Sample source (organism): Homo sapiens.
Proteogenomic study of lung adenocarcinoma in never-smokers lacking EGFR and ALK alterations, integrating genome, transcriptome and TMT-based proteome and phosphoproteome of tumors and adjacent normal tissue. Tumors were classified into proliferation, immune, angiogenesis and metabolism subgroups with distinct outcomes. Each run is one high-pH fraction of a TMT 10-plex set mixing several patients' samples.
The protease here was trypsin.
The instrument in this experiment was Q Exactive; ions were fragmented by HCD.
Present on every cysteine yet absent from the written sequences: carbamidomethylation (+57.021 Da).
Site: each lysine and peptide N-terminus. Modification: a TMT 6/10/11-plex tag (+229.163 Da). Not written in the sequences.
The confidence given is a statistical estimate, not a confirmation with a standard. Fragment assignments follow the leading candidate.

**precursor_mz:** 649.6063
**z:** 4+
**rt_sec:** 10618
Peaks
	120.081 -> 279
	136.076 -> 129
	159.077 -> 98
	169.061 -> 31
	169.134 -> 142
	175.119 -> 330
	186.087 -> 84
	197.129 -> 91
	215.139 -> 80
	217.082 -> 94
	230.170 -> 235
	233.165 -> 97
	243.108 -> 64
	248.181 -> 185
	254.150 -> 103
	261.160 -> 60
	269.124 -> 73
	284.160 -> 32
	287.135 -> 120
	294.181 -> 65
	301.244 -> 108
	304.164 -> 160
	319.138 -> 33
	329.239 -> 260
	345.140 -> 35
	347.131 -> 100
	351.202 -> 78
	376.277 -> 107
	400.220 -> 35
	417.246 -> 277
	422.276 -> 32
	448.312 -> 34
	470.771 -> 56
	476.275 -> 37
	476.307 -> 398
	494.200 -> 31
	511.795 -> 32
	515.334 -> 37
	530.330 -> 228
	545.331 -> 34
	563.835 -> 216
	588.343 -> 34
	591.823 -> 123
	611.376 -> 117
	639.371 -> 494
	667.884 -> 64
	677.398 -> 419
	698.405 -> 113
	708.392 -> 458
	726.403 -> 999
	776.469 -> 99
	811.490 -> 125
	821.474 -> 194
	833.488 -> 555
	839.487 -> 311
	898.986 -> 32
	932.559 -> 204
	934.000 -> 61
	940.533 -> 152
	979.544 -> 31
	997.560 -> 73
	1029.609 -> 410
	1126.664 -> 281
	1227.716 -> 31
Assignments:
- y1 +R, 175.119
- y2 +E, 304.164
- y3 +I, 417.246
- y4 +I, 530.330
- y5 +F, 677.398
- y6 +V, 776.469
- y7 +G, 833.488
- y8 +V, 932.559
- y9 +P, 1029.609
- y10 +P, 1126.664
- y10²⁺, 563.835
- y11 +T, 1227.716
- b1 +V, 329.239
- b2 +F, 476.307
- b3 +Y, 639.371
- b4 +S, 726.403
- b5 +I, 839.487
- b6 +T, 940.533
- b7 +G, 997.560
- y2-NH3, 287.135
- y3-NH3, 400.220
- b4-H2O, 708.392
- b5-H2O, 821.474
- b7-H2O, 979.544
- a1, 301.244
- a2, 448.312
- a3, 611.376
- a4, 698.405
- a5, 811.490
- internal TG, 159.077
- internal PV-CO, 169.134
- internal GQ, 186.087
- internal PV, 197.129
- internal IT, 215.139
- internal DT, 217.082
- internal FI-CO, 233.165
- internal GQG, 243.108
- internal PVG, 254.150
- internal FI, 261.160
- internal PPV, 294.181
- internal GADT, 345.140
- internal PPVG, 351.202
- F immonium, 120.081
- Y immonium, 136.076
- intact tag, 230.170
Candidates, best first:
1) VFYSITGQGADTPPVGVFIIER 0.99
Mods: only the fixed ones
Calculated monoisotopic mass: 2594.3947 Da
Matched intensity: 89%
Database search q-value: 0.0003
Source protein: Cadherin-1 (CDH1, P12830)
Precursor neutral mass: 2594.396 Da
Residues whose order the peaks leave open: Q8-D11